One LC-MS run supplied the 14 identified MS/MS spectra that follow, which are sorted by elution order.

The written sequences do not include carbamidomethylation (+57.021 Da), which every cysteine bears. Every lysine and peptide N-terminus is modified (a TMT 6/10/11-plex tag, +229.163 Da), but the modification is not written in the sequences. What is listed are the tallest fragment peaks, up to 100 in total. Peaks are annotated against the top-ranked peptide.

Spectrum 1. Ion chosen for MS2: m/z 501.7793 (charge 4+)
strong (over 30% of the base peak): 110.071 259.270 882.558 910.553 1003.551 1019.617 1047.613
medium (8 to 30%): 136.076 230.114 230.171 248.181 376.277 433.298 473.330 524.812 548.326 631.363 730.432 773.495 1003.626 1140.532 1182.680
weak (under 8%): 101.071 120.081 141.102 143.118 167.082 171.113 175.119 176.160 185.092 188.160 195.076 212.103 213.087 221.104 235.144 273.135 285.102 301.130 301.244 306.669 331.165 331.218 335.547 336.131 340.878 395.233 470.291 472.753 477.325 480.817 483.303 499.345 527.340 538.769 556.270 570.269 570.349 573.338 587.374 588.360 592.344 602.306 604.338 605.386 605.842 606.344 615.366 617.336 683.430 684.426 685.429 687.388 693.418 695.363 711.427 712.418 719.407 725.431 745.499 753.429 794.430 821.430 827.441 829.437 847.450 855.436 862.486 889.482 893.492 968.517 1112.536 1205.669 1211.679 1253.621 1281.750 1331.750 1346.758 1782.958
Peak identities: 376.277 [y1] | 433.298 [y2] | 548.326 [y3] | 695.363 [y4] | 794.430 [y5] | 773.495 [b3] | 910.553 [b4] | 1047.613 [b5] | 605.842 [b6++] | 631.363 [y4-CH4SO] | 730.432 [y5-CH4SO] | 893.492 [y6-CH4SO] | 538.769 [y7-H2O++] | 745.499 [a3] | 882.558 [a4] | 1019.617 [a5] | 110.071 [Imm-H] | 136.076 [Imm-Y] | 230.171 [cleaved tag]
Ranked matches:
- KGEHHYVM(+15.99)DGK (prob. 99%)

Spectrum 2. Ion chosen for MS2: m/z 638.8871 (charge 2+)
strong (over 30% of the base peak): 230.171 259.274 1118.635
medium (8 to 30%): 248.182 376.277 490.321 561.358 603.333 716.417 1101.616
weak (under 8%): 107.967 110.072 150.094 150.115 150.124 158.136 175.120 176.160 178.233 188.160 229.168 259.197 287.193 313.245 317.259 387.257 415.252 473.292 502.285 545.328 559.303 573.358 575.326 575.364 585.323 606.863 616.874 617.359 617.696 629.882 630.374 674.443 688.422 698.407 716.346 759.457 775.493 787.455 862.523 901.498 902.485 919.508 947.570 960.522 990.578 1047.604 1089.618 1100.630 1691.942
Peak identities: 376.277 [y1] | 490.321 [y2] | 561.358 [y3] | 674.443 [y4] | 775.493 [y5] | 862.523 [y6] | 990.578 [y7] | 287.193 [b1] | 415.252 [b2] | 502.285 [b3] | 603.333 [b4] | 716.417 [b5] | 787.455 [b6] | 901.498 [b7] | 473.292 [y2-NH3] | 585.323 [b4-H2O] | 698.407 [b5-H2O] | 259.197 [a1] | 387.257 [a2] | 688.422 [a5] | 759.457 [a6] | 629.882 [precursor-H2O++] | 630.374 [precursor-NH3++] | 230.171 [cleaved tag]
Ranked matches:
- GQSTIANK (prob. 99%)

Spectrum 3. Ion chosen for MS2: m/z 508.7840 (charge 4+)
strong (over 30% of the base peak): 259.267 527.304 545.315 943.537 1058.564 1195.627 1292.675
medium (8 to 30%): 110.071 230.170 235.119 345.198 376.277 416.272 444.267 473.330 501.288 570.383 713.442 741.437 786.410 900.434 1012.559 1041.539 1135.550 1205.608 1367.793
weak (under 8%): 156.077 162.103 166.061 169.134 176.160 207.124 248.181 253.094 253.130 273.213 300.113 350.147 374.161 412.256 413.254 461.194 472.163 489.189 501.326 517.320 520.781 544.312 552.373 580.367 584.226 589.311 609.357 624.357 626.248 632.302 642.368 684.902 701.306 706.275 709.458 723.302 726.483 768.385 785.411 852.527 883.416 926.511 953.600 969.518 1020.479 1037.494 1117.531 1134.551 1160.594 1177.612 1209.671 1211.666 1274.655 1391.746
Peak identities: 376.277 [y1] | 473.330 [y2] | 570.383 [y3] | 726.483 [y4] | 943.537 [y6] | 345.198 [b1] | 444.267 [b2] | 545.315 [b3] | 642.368 [b4] | 741.437 [b5] | 552.373 [y3-H2O] | 709.458 [y4-NH3] | 926.511 [y6-NH3] | 520.781 [y7-NH3++] | 1177.612 [y8-NH3] | 589.311 [y8-NH3++] | 1274.655 [y9-NH3] | 527.304 [b3-H2O] | 624.357 [b4-H2O] | 416.272 [a2] | 517.320 [a3] | 713.442 [a5] | 207.124 [int(PH-CO)] | 235.119 [int(PH)] | 374.161 [int(GCR)] | 110.071 [Imm-H] | 230.170 [cleaved tag]
Ranked matches:
- DVTPVPHNGCRPPK (prob. 99%)

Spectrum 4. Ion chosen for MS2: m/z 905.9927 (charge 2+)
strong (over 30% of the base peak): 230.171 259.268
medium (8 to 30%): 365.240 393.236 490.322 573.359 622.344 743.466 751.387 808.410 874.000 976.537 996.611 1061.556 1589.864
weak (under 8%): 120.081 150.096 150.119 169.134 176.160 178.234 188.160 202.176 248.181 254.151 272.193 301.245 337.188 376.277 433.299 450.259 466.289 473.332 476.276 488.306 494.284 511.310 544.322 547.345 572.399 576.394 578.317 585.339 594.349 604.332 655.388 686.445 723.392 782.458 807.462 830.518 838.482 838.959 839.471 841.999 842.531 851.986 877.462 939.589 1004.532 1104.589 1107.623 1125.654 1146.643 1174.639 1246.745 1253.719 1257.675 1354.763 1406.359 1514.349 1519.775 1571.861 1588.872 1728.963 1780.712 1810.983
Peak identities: 376.277 [y1] | 433.299 [y2] | 490.322 [y3] | 807.462 [y6] | 393.236 [b1] | 494.284 [b2] | 622.344 [b3] | 751.387 [b4] | 808.410 [b5] | 1004.532 [b7] | 1061.556 [b8] | 1174.639 [b9] | 573.359 [y4-CH4SO] | 686.445 [y5-CH4SO] | 743.466 [y6-CH4SO] | 842.531 [y7-CH4SO] | 939.589 [y8-CH4SO] | 996.611 [y9-CH4SO] | 1125.654 [y10-CH4SO] | 1253.719 [y11-CH4SO] | 1354.763 [y12-CH4SO] | 476.276 [b2-H2O] | 604.332 [b3-H2O] | 1257.675 [b10-CH4SO] | 365.240 [a1] | 466.289 [a2] | 594.349 [a3] | 723.392 [a4] | 976.537 [a7] | 1146.643 [a9] | 874.000 [precursor-CH4SO++] | 1810.983 [precursor] | 254.151 [int(GPV)] | 230.171 [cleaved tag]
Ranked matches:
- YTQEGPVGLM(+15.99)GGK (prob. 99%)

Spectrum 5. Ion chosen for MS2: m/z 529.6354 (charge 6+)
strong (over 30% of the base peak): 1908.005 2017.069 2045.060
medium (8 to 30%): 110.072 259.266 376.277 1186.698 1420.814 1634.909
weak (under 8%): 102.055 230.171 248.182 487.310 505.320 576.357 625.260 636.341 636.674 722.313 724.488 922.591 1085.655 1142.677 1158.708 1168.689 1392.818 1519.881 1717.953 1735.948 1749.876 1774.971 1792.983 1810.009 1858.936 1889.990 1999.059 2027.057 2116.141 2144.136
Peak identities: 376.277 [y1] | 505.320 [y2] | 576.357 [y3] | 724.488 [b2] | 922.591 [b4] | 1085.655 [b5] | 1186.698 [b6] | 1420.814 [b8] | 1519.881 [b9] | 1634.909 [b10] | 1735.948 [b11] | 1792.983 [b12] | 1908.005 [b13] | 636.674 [b13+++] | 2045.060 [b14] | 2144.136 [b15] | 487.310 [y2-H2O] | 1168.689 [b6-H2O] | 1717.953 [b11-H2O] | 1774.971 [b12-H2O] | 1889.990 [b13-H2O] | 2027.057 [b14-H2O] | 1158.708 [a6] | 1392.818 [a8] | 2017.069 [a14] | 2116.141 [a15] | 102.055 [Imm-E] | 110.072 [Imm-H] | 230.171 [cleaved tag]
Ranked matches:
- HKPTYTPHVDTGDHVIIINAEK (prob. 99%)

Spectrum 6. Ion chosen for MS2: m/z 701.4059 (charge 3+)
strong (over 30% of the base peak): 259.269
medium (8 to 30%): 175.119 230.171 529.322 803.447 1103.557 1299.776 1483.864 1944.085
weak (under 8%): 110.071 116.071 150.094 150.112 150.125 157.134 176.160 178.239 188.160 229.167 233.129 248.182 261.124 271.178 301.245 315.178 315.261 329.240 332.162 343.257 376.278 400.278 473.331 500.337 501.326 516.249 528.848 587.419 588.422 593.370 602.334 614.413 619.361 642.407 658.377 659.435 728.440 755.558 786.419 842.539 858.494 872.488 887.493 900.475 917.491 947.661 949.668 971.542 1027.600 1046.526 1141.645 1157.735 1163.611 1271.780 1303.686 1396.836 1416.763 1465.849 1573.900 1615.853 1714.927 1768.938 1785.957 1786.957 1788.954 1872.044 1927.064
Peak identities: 175.119 [y1] | 619.361 [y5] | 803.447 [y7] | 917.491 [y8] | 1046.526 [y9] | 1103.557 [y10] | 1573.900 [y12] | 887.493 [y14++] | 329.240 [b1] | 400.278 [b2] | 529.322 [b3] | 642.407 [b4] | 500.337 [b5++] | 528.848 [b6++] | 593.370 [b7++] | 1299.776 [b8] | 1396.836 [b9] | 1483.864 [b10] | 872.488 [b12++] | 271.178 [y2-NH3] | 602.334 [y5-NH3] | 786.419 [y7-NH3] | 1465.849 [b10-H2O] | 301.245 [a1] | 501.326 [a3] | 614.413 [a4] | 1271.780 [a8] | 332.162 [int(PYA)] | 516.249 [int(PSPYA)] | 658.377 [int(KGEN)] | 230.171 [cleaved tag]
Ranked matches:
- VAEIKGENPSPYAIR (prob. 99%)

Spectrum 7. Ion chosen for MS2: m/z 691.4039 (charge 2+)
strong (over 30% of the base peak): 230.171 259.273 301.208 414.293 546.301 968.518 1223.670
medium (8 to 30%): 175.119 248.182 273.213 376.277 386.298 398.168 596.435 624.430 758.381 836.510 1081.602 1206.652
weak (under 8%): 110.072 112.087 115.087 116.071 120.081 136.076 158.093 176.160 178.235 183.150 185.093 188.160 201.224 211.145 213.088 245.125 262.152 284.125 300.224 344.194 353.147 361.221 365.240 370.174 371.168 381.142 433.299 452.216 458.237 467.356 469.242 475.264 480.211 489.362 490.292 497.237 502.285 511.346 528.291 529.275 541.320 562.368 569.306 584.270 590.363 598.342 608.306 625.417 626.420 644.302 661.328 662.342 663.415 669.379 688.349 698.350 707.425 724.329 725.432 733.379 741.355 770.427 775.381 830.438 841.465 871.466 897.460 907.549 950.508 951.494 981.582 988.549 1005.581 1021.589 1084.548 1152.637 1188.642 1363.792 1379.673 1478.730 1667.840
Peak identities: 175.119 [y1] | 262.152 [y2] | 361.221 [y3] | 475.264 [y4] | 546.301 [y5] | 661.328 [y6] | 758.381 [y7] | 871.466 [y8] | 968.518 [y9] | 1081.602 [y10] | 301.208 [b1] | 414.293 [b2] | 511.346 [b3] | 624.430 [b4] | 836.510 [b6] | 907.549 [b7] | 1021.589 [b8] | 158.093 [y1-NH3] | 245.125 [y2-NH3] | 344.194 [y3-NH3] | 458.237 [y4-NH3] | 528.291 [y5-H2O] | 529.275 [y5-NH3] | 644.302 [y6-NH3] | 741.355 [y7-NH3] | 950.508 [y9-H2O] | 951.494 [y9-NH3] | 273.213 [a1] | 386.298 [a2] | 596.435 [a4] | 183.150 [int(LP-CO)] | 185.093 [int(PD-CO)] | 211.145 [int(LP)] | 213.088 [int(PD)] | 284.125 [int(PDA)] | 398.168 [int(PDAN)] | 497.237 [int(PDANV)] | 584.270 [int(PDANVS)] | 608.306 [int(PIPDAN)] | 112.087 [Imm-R-NH3] | 230.171 [cleaved tag]
Ranked matches:
- ALPIPDANVSR (prob. 99%)

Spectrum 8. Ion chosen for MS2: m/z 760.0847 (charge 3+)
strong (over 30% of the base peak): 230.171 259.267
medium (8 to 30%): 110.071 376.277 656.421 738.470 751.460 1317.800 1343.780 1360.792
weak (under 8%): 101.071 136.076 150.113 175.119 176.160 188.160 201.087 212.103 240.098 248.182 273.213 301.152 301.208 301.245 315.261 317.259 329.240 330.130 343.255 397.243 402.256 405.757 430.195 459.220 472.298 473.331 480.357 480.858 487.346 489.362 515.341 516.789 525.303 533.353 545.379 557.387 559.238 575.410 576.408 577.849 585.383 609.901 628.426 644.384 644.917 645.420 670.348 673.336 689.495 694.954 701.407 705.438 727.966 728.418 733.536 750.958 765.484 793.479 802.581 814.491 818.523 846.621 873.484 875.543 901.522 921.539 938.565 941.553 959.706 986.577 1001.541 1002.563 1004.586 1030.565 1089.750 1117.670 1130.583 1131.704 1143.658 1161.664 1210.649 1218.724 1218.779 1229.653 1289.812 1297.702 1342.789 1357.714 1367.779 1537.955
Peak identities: 175.119 [y1] | 873.484 [y7] | 1001.541 [y8] | 1130.583 [y9] | 1229.653 [y10] | 1357.714 [y11] | 343.255 [b1] | 472.298 [b2] | 585.383 [b3] | 656.421 [b4] | 793.479 [b5] | 397.243 [b5++] | 921.539 [b6] | 525.303 [b7++] | 670.348 [y11-H2O++] | 516.789 [b7-NH3++] | 315.261 [a1] | 557.387 [a3] | 628.426 [a4] | 765.484 [a5] | 101.071 [Imm-Q] | 110.071 [Imm-H] | 230.171 [cleaved tag]
Ranked matches:
- LELAHQQVEQLTLQNER (prob. 99%)

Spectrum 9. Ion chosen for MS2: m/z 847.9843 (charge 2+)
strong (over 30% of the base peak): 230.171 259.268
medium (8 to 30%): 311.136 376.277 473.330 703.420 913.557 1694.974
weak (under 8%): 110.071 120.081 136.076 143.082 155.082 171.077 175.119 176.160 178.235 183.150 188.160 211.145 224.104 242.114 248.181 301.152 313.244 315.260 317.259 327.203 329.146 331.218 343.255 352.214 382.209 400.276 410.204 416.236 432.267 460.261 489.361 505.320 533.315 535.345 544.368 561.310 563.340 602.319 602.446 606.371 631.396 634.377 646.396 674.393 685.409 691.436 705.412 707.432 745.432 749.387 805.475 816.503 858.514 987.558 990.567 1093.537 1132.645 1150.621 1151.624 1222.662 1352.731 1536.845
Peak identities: 376.277 [y1] | 489.361 [y2] | 602.446 [y3] | 990.567 [y7] | 1132.645 [y9] | 1352.731 [y11] | 343.255 [b1] | 400.276 [b2] | 563.340 [b3] | 634.377 [b4] | 705.412 [b5] | 1093.537 [b9] | 315.260 [a1] | 535.345 [a3] | 1694.974 [precursor] | 136.076 [Imm-Y] | 230.171 [cleaved tag]
Ranked matches:
- IGYAAGSEDIIK (prob. 90%)

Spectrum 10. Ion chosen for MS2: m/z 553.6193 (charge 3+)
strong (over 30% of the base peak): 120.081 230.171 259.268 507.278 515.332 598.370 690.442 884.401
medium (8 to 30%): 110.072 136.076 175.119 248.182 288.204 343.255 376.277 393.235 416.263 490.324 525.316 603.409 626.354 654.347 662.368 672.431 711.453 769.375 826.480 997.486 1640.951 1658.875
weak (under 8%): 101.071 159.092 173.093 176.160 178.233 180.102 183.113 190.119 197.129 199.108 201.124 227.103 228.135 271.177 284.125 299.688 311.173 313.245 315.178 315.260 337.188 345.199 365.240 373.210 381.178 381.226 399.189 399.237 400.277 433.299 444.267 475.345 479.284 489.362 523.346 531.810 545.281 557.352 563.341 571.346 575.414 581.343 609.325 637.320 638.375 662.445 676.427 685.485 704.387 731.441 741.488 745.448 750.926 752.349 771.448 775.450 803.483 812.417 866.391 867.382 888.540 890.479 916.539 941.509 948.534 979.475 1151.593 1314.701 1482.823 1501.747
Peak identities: 175.119 [y1] | 288.204 [y2] | 416.263 [y3] | 515.332 [y4] | 662.368 [y5] | 775.450 [y6] | 890.479 [y7] | 393.235 [b1] | 507.278 [b2] | 654.347 [b3] | 769.375 [b4] | 884.401 [b5] | 997.486 [b6] | 271.177 [y2-NH3] | 399.237 [y3-NH3] | 598.370 [y5-CH4SO] | 711.453 [y6-CH4SO] | 826.480 [y7-CH4SO] | 941.509 [y8-CH4SO] | 637.320 [b3-NH3] | 752.349 [b4-NH3] | 866.391 [b5-H2O] | 867.382 [b5-NH3] | 979.475 [b6-H2O] | 365.240 [a1] | 479.284 [a2] | 626.354 [a3] | 228.135 [int(VQ)] | 101.071 [Imm-Q] | 120.081 [Imm-F] | 136.076 [Imm-Y] | 230.171 [cleaved tag]
Ranked matches:
- YNFDDLM(+15.99)VQLR (prob. 99%)

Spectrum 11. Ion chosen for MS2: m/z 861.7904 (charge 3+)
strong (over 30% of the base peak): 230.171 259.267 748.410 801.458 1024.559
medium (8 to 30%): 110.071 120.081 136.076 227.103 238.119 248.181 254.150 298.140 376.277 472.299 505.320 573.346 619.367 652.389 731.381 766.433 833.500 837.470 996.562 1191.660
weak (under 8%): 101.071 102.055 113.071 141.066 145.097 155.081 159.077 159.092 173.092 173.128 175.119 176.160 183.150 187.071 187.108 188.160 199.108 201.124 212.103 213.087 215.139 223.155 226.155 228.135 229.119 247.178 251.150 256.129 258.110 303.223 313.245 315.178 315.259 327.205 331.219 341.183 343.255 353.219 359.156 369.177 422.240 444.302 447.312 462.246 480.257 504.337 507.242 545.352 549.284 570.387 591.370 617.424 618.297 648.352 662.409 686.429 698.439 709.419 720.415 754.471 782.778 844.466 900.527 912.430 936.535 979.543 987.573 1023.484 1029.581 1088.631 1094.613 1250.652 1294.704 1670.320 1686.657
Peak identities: 376.277 [y1] | 505.320 [y2] | 652.389 [y3] | 766.433 [y4] | 837.470 [y5] | 936.535 [y6] | 1094.613 [y8] | 1191.660 [y9] | 343.255 [b1] | 472.299 [b2] | 619.367 [b3] | 748.410 [b4] | 1024.559 [b6] | 1250.652 [b8] | 315.259 [a1] | 444.302 [a2] | 591.370 [a3] | 720.415 [a4] | 996.562 [a6] | 238.119 [int(PGT-H2O)] | 256.129 [int(PGT)] | 298.140 [int(PEA)] | 369.177 [int(PEAA)] | 102.055 [Imm-E] | 120.081 [Imm-F] | 136.076 [Imm-Y] | 230.171 [cleaved tag]
Ranked matches:
- IEFELYPEAAPGTVANFEK (prob. 90%)

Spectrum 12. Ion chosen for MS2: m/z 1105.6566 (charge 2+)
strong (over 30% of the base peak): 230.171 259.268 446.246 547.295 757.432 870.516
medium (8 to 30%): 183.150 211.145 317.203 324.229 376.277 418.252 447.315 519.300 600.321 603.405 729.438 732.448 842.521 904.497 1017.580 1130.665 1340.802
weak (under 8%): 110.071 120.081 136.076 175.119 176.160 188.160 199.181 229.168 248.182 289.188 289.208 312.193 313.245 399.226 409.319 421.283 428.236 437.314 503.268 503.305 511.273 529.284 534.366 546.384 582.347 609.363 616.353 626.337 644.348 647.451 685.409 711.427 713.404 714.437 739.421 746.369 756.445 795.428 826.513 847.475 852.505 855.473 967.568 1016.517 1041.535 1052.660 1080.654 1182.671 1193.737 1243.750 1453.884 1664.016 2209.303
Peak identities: 376.277 [y1] | 447.315 [y2] | 546.384 [y3] | 603.405 [y4] | 732.448 [y5] | 847.475 [y6] | 904.497 [y7] | 1017.580 [y8] | 1130.665 [y9] | 1243.750 [y10] | 1340.802 [y11] | 1453.884 [y12] | 1664.016 [y14] | 317.203 [b1] | 446.246 [b2] | 547.295 [b3] | 644.348 [b4] | 757.432 [b5] | 870.516 [b6] | 967.568 [b7] | 1080.654 [b8] | 1193.737 [b9] | 714.437 [y5-H2O] | 428.236 [b2-H2O] | 529.284 [b3-H2O] | 626.337 [b4-H2O] | 739.421 [b5-H2O] | 852.505 [b6-H2O] | 289.208 [a1] | 418.252 [a2] | 519.300 [a3] | 616.353 [a4] | 729.438 [a5] | 842.521 [a6] | 1052.660 [a8] | 183.150 [int(PI-CO)] | 211.145 [int(PI)] | 312.193 [int(TPI)] | 324.229 [int(PIL)] | 399.226 [int(LIGD)] | 421.283 [int(PILP)] | 437.314 [int(ILPI)] | 534.366 [int(PILPI)] | 609.363 [int(PILIGD)] | 647.451 [int(PILPIL)] | 230.171 [cleaved tag]
Ranked matches:
- SETPILPILIGDEGVAK (prob. 99%)

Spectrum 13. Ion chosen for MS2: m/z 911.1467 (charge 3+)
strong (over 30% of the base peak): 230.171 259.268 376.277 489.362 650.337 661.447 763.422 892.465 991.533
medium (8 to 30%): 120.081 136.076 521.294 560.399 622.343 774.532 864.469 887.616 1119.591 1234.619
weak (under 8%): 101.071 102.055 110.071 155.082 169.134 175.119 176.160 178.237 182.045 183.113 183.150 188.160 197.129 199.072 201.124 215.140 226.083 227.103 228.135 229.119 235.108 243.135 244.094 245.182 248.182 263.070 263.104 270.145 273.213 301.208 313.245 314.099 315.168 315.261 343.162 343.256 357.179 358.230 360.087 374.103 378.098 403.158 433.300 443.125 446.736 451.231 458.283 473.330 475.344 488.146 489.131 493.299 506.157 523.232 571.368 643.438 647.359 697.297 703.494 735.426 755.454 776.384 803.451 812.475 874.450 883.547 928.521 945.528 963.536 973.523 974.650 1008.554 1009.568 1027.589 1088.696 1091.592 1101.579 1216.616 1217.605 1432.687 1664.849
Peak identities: 376.277 [y1] | 489.362 [y2] | 245.182 [y2++] | 560.399 [y3] | 661.447 [y4] | 774.532 [y5] | 887.616 [y6] | 974.650 [y7] | 1088.696 [y8] | 301.208 [b1] | 358.230 [b2] | 521.294 [b3] | 650.337 [b4] | 763.422 [b5] | 892.465 [b6] | 991.533 [b7] | 1119.591 [b8] | 1234.619 [b9] | 643.438 [y4-H2O] | 874.450 [b6-H2O] | 973.523 [b7-H2O] | 1101.579 [b8-H2O] | 1216.616 [b9-H2O] | 1432.687 [b11-CH4SO] | 273.213 [a1] | 493.299 [a3] | 622.343 [a4] | 735.426 [a5] | 864.469 [a6] | 963.536 [a7] | 1091.592 [a8] | 183.113 [int(SL-H2O)] | 197.129 [int(IT-H2O)] | 201.124 [int(SL)] | 215.140 [int(IT)] | 228.135 [int(VQ)] | 229.119 [int(EV)] | 235.108 [int(DF-CO)] | 243.135 [int(EI)] | 244.094 [int(QD)] | 263.070 [int(DM(+15.99))] | 263.104 [int(DF)] | 315.168 [int(NSL)] | 343.162 [int(VQD)] | 357.179 [int(EVQ)] | 378.098 [int(DM(+15.99)D)] | 506.157 [int(QDM(+15.99)D)] | 101.071 [Imm-Q] | 102.055 [Imm-E] | 120.081 [Imm-F] | 136.076 [Imm-Y] | 230.171 [cleaved tag]
Ranked matches:
- AGYEIEVQDM(+15.99)DFNSLITALK (prob. 99%)

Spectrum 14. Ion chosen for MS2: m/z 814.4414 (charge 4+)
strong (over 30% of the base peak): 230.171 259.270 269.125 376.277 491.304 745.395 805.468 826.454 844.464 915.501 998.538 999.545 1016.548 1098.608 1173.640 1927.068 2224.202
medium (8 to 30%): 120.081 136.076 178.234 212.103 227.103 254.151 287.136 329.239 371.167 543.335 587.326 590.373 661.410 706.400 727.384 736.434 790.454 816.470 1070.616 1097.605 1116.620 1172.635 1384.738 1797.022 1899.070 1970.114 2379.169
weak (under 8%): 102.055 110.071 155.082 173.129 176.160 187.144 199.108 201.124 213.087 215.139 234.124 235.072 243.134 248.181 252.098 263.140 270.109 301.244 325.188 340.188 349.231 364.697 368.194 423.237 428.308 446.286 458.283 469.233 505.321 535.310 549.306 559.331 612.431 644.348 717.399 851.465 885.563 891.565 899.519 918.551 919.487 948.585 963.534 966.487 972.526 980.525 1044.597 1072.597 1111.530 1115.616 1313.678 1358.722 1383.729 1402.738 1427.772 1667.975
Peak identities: 376.277 [y1] | 491.304 [y2] | 590.373 [y3] | 661.410 [y4] | 790.454 [y5] | 919.487 [y6] | 329.239 [b1] | 428.308 [b2] | 543.335 [b3] | 706.400 [b4] | 805.468 [b5] | 918.551 [b6] | 1667.975 [b11] | 1797.022 [b12] | 963.534 [b13++] | 1044.597 [b8-H2O] | 301.244 [a1] | 340.188 [int(PEI)] | 469.233 [int(PEIE)] | 717.399 [int(TKEE)] | 102.055 [Imm-E] | 120.081 [Imm-F] | 136.076 [Imm-Y] | 230.171 [cleaved tag]
Ranked matches:
- VVDYVLGSFTKEEAPEIEEAVDK (prob. 90%)

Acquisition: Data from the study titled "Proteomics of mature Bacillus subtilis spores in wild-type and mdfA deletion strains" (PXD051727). This sample is of Bacillus subtilis PY79 origin. Spores lysed in 8 M urea, reduced with TCEP, alkylated with chloroacetamide, digested with LysC and trypsin, C18 desalted, TMT10plex labelled, high-pH reversed-phase fractionated into 8 fractions; nano-UPLC C18 with Orbitrap Fusion Lumos HCD data-dependent acquisition. Sample conditions: strain: PY79; material: mature spores; extract: high pH reversed-phase peptide fraction; fraction: 4. Proteolytic enzyme: trypsin.